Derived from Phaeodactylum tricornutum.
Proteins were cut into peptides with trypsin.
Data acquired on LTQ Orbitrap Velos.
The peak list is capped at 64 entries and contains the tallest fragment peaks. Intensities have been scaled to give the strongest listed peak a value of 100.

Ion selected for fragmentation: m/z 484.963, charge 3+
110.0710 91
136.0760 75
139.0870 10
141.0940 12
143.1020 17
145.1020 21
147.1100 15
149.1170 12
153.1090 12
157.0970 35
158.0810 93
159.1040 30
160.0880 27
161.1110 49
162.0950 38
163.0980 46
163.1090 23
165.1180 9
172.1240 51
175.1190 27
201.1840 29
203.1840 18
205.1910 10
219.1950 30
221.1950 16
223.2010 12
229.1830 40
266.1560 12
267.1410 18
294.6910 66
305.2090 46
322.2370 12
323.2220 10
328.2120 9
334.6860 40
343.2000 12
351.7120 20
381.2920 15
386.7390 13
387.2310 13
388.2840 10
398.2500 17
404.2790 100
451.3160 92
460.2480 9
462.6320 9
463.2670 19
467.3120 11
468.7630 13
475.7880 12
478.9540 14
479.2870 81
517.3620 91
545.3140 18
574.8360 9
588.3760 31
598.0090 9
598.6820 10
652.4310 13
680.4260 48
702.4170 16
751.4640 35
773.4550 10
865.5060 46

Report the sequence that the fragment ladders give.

The precursor is at m/z 484.963, its charge is 3+, and its neutral mass is 1451.867 Da.

Starting from water plus a proton (19.018), the y series reads from the C-terminus:
y1 451.3160: +432.2982 = K(+304.21)
y2 588.3760: +137.0600 = H
y3 702.4170: +114.0410 = N
y4 773.4550: +71.0380 = A
Interval from the last y ion to the full peptide (MH+): 679.42 = a gap, not read here

b ladder from the N-terminus, baseline proton = 1.007:
b1 404.2790: +403.2717 = V with the terminal +304.21
b2 517.3620: +113.0830 = L/I
b3 680.4260: +163.0640 = Y
b4 751.4640: +71.0380 = A
b5 865.5060: +114.0420 = N
Between the last b ion and the whole peptide (MH+ - H2O): 569.36 = a mass that would fit H + K(+304.21)

The matching peptide is [iTRAQ8plex]-VLYANHK[iTRAQ8plex]; 1451.871 Da is its calculated mass. Note that the steps do not separate L from I.

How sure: firm, 99%
Peak identities: 110.0710 = imm. H | 136.0760 = imm. Y | 294.6910 = y2²⁺ | 305.2090 = cleaved tag | 343.2000 = y3-NH3²⁺ | 351.7120 = y3²⁺ | 387.2310 = y4²⁺ | 404.2790 = b1 | 451.3160 = y1 | 460.2480 = y5-NH3²⁺ | 468.7630 = y5²⁺ | 478.9540 = precursor-H2O³⁺ | 479.2870 = precursor-NH3³⁺ | 517.3620 = b2 | 588.3760 = y2 | 652.4310 = a3 | 680.4260 = b3 | 702.4170 = y3 | 751.4640 = b4 | 773.4550 = y4 | 865.5060 = b5